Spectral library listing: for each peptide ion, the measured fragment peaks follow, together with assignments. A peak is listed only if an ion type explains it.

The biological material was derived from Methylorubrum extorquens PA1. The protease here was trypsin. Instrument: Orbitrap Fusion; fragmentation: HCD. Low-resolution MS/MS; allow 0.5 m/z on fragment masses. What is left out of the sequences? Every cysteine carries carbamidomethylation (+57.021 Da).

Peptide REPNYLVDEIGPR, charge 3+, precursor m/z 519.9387
660.36: 100 b(5)
686.38: 93 y(6)
497.30: 79 b(4)
785.47: 63 y(7)
773.49: 60 b(6)
136.15: 54 Y immonium
329.17: 39 y(3)
442.32: 36 y(4)
661.37: 35 b(5) iso1
571.23: 31 y(5)
632.34: 28 a(5)
786.47: 27 y(7) iso1
498.31: 17 b(4) iso1
774.42: 16 b(6) iso1
687.31: 16 y(6) iso1
387.16: 13 b(6)++
343.92: 12 y(6)++
436.79: 9 b(7)++
286.13: 9 b(2)
572.31: 8 y(5) iso1
175.05: 8 y(1)
872.50: 6 b(7)
443.39: 6 y(4) iso1
898.67: 6 y(8)
987.67: 6 b(8)
272.27: 5 y(2)
Estimated probability: 99%

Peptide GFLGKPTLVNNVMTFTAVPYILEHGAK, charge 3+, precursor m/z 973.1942
1027.57: 100 y(9) or b(10)
1126.68: 37 y(10)
120.13: 29 F immonium
177.18: 28 a(2)
412.32: 28 y(4)
318.09: 27 b(3)
621.00: 22 b(12)++
848.65: 18 y(23)+++
571.57: 18 b(11)++
654.38: 17 y(6)
205.12: 17 b(2)
913.63: 16 b(9)
814.50: 16 b(8)
Estimated probability: 99%

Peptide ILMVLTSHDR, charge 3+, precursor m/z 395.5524
615.28: 100 y(5)
728.45: 88 y(6)
199.20: 74 a(2)
175.15: 60 y(1)
514.34: 54 y(4)
729.43: 30 y(6) iso1
616.24: 25 y(5) iso1
364.91: 24 y(6)++
827.54: 22 y(7)
414.32: 21 y(7)++
427.19: 19 y(3)
227.18: 17 b(2)
515.30: 15 y(4) iso1
290.13: 14 y(2)
308.21: 13 y(5)++
157.08: 11 y(1)-H2O
214.20: 10 y(3)++
405.44: 8 y(7)-H2O++
Estimated probability: 99%

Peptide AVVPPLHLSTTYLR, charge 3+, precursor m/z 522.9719
649.53: 100 y(11)++
143.16: 24 a(2)
171.16: 18 b(2)
601.07: 17 y(10)++
433.25: 13 y(3)-H2O or y(11)+++
699.03: 10 y(12)++
853.55: 10 y(7)
740.55: 10 y(6)
990.65: 6 y(8)
1200.75: 6 y(10)
175.12: 4 y(1)
1103.72: 3 y(9)
427.29: 3 y(7)++
991.50: 2 y(8) iso1
854.55: 2 y(7) iso1
Estimated probability: 99%

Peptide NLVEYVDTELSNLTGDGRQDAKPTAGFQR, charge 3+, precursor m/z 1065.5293
1239.43: 100 y(23)++
1288.91: 89 y(24)++
228.09: 76 b(2)
1370.52: 75 y(25)++
852.97: 68 y(16)++
200.12: 52 a(2)
1434.85: 45 y(26)++
1181.81: 43 y(22)++
1010.07: 38 y(19)++
716.43: 27 y(13)++
1130.96: 24 y(21)++
957.12: 23 y(26)+++
327.25: 22 b(3)
560.33: 17 y(5)-H2O
175.17: 16 y(1)
904.72: 16 y(8)
Estimated probability: 99%